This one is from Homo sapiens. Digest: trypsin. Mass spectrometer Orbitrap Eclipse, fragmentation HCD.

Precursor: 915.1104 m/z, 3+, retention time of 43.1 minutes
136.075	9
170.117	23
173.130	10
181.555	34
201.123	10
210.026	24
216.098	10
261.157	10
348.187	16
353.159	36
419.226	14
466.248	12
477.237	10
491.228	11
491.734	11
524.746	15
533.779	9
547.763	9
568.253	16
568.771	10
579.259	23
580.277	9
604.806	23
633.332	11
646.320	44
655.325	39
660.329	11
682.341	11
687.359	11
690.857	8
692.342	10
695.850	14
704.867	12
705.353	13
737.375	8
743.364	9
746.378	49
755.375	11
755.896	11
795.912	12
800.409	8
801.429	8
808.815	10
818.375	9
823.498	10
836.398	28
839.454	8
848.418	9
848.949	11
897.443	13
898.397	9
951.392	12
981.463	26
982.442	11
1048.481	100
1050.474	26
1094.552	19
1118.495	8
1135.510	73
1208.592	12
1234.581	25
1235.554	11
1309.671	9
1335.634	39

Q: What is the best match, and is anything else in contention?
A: TNHIGHTGYLNTVTVSPDGSLC[+57.0215]ASGGK [very strong]

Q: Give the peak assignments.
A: y3 261.157, y4 348.187, y5 419.226, y6 579.259, y7 692.342, y9 836.398, y11 1048.481, y11++ 524.746, y12 1135.510, y12++ 568.253, y13 1234.581, y14 1335.634, b2 216.098, b3 353.159, b4 466.248, b6 660.329, b8 818.375, b9 981.463, b9++ 491.228, b10 1094.552, b10++ 547.763, b11 1208.592, b11++ 604.806, b12++ 655.325, b13++ 704.867, b14++ 755.375, b16++ 848.418, y12-NH3 1118.495, b7-H2O 743.364, b12-H2O++ 646.320, b13-H2O++ 695.850, b14-H2O++ 746.378, b15-H2O++ 795.912, int(TV-CO) 173.130, int(TV) 201.123, immonium Y 136.075, b9++ M+1 491.734